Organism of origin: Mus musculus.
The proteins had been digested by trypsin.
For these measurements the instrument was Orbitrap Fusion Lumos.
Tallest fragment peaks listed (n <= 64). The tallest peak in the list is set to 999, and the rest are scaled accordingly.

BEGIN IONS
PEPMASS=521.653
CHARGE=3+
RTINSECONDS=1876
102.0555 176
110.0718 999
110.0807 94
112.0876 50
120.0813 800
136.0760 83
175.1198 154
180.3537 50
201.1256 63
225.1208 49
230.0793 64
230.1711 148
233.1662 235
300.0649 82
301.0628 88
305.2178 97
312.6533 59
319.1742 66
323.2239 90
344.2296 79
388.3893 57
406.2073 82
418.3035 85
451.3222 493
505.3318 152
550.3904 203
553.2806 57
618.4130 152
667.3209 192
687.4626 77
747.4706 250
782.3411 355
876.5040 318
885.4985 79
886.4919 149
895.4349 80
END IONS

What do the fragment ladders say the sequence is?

The precursor at m/z 521.653 with charge 3+ has a neutral mass of 1561.937 Da.

We read the b series from the N-terminus, starting from a proton (1.007):
b1 418.3035: +417.2962 = L/I with the terminal +304.21
b2 505.3318: +87.0283 = S
b3 618.4130: +113.0812 = L/I
b4 747.4706: +129.0576 = E
b5 876.5040: +129.0334 = E
The gap from the last b ion to the whole peptide (MH+, less water) is 668.43, which corresponds to unidentified residues

These singly charged ions give only part of the sequence: (+304.21)-LSLEE[668.43 Da]. Mass does not tell L from I, so L stands for either.

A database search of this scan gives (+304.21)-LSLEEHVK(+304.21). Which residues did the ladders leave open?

HVK(+304.21) accounts for the 668.43 gap (calc. 668.429).
Its calculated mass is 1561.932 Da, and the precursor gives 1561.937.

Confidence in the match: very strong, 99%
Identified fragments: [(110.0718, "imm(H)"), (451.3222, "y1"), (876.5040, "b5"), (747.4706, "b4"), (550.3904, "y2"), (102.0555, "imm(E)"), (618.4130, "b3"), (505.3318, "b2"), (305.2178, "whole tag"), (418.3035, "b1"), (344.2296, "y3^2+"), (201.1256, "SL internal")]